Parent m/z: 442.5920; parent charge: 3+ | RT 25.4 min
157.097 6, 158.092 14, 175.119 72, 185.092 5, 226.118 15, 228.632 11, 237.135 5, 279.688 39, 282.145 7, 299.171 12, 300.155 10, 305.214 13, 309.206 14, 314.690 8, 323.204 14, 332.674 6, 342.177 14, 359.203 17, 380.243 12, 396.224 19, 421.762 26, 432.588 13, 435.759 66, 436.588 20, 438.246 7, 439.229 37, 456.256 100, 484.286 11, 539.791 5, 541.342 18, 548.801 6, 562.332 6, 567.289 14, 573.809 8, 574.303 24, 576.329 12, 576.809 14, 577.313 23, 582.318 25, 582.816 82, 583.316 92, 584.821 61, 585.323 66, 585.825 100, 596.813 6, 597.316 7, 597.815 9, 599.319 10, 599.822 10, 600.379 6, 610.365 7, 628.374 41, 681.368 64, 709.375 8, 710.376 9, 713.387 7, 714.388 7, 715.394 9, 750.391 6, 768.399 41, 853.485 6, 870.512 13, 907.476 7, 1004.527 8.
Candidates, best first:
* [TMTpro]-PRSPQPPSR (0.80)
* something unlisted (0.20)
Measured neutral mass: 1324.754 Da
Peak annotations: internal SP-CO at 157.097 | y1-NH3 at 158.092 | y1 at 175.119 | internal SP at 185.092 | internal PQ at 226.118 | y4++ at 228.632 | b2++ at 279.688 | internal PPS at 282.145 | tag ion at 305.214 | b3-NH3++ at 314.690 | b3++ at 323.204 | y6-NH3++ at 332.674 | y3-NH3 at 342.177 | y3 at 359.203 | b5++ at 435.759 | parent-H2O+++ at 436.588 | y4-H2O at 438.246 | y4-NH3 at 439.229 | y4 at 456.256 | b6++ at 484.286 | b2-NH3 at 541.342 | y5-NH3 at 567.289 | b8++ at 576.329 | b3-NH3 at 628.374 | y6 at 681.368 | y7-H2O at 750.391 | y7 at 768.399 | b5-NH3 at 853.485 | b5 at 870.512 | y8-NH3 at 907.476

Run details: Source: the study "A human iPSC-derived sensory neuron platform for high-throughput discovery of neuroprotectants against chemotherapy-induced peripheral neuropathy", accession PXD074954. The sample comes from Homo sapiens. The sample: run type: fraction series; extract: Fe-NTA phosphopeptide enrichment; fraction: 11. Digestion enzyme: trypsin. Instrument used: Orbitrap Ascend. Fragmentation used: HCD.